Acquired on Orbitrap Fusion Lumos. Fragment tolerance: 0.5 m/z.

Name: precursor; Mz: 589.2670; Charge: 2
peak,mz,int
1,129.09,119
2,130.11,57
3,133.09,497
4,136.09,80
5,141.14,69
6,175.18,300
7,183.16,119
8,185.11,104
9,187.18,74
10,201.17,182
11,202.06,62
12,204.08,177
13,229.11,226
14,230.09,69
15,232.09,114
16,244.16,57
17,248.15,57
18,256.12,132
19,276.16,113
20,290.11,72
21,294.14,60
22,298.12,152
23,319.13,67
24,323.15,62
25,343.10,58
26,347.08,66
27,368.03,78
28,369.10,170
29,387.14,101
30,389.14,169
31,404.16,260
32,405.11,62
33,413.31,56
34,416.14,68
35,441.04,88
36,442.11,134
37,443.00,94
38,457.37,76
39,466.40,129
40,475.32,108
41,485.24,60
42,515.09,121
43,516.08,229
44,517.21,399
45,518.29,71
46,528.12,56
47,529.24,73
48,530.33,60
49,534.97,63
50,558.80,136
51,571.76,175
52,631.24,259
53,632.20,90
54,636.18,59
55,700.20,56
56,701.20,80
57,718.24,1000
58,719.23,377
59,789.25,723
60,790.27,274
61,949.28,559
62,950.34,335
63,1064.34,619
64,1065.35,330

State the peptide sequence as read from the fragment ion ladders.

Since the precursor at m/z 589.2670 has charge 2+, its neutral mass is 1176.519 Da.

y fragments, read from the C-terminus, starting with one water and one proton (19.018):
y1 175.18: +156.16 = R
y2 290.11: +114.93 = D
y3 404.16: +114.05 = N
y4 517.21: +113.05 = L/I
y5 631.24: +114.03 = N
y6 718.24: +87.00 = S
y7 789.25: +71.01 = A
y8 949.28: +160.03 = C(+57.02)
y9 1064.34: +115.06 = D
From the final y ion to the whole peptide (MH+): 113.19 = L/I

From a start of one proton (1.007), the b ions read from the N-terminal end:
b2 229.11: +228.10 = a gap (could be D + L/I, or E + V, or M + P, or N + N, in either order)
b3 389.14: +160.03 = C(+57.02)

Sequence matched: IDC[+57.0215]ASNINDR (theoretical mass 1176.519 Da). The ladders do not distinguish L from I.

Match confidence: near certain, 99%
Peak labels: y(6) 718.24, y(7) 789.25, y(9) 1064.34, y(8) 949.28, y(4) 517.21, y(6) 13C 719.23, y(8) 13C 950.34, y(9) 13C 1065.35, y(1) 175.18, y(7) 13C 790.27, y(3) 404.16, y(5) 631.24, b(2) 229.11, a(2) 201.17, b(3) 389.14, b(4)-H2O 442.11, y(8)²⁺ 475.32, y(3)-NH3 387.14, y(5) 13C 632.20, y(6)-NH3 701.20, b(5)-H2O 529.24, y(2) 290.11, y(4) 13C 518.29, y(3) 13C 405.11, y(6)-H2O 700.20